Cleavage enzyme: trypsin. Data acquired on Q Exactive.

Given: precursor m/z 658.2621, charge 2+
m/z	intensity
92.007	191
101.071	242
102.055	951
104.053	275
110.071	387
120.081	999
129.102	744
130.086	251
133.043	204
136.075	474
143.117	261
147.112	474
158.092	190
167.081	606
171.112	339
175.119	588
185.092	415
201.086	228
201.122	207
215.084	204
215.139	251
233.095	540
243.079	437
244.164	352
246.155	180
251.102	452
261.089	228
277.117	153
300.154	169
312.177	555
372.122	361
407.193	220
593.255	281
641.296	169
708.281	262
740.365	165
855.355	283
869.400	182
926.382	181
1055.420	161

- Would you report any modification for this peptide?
  Modifications to report: none.

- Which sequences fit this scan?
  EMEAFDGEMEK
How sure: very strong, 99%

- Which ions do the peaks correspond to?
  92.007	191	n/a
101.071	242	n/a
102.055	951	a1
104.053	275	immonium M
110.071	387	n/a
120.081	999	immonium F
129.102	744	y1-H2O
130.086	251	y1-NH3
133.043	204	n/a
136.075	474	n/a
143.117	261	n/a
147.112	474	y1
158.092	190	n/a
167.081	606	n/a
171.112	339	n/a
175.119	588	n/a
185.092	415	n/a
201.086	228	EA internal
201.122	207	n/a
215.084	204	n/a
215.139	251	n/a
233.095	540	a2
243.079	437	b2-H2O
244.164	352	n/a
246.155	180	n/a
251.102	452	n/a
261.089	228	b2
277.117	153	n/a
300.154	169	n/a
312.177	555	n/a
372.122	361	b3-H2O
407.193	220	y3
593.255	281	y5
641.296	169	n/a
708.281	262	y6
740.365	165	n/a
855.355	283	y7
869.400	182	n/a
926.382	181	y8
1055.420	161	y9

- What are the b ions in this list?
  b2.

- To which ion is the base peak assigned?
  m/z: 120.081 | Ion: immonium F | Description: the immonium ion of phenylalanine

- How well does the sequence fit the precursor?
  m/z (calc) = 658.2627; error = -0.9 ppm.

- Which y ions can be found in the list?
  y1, y3, y5, y6, y7, y8 and y9.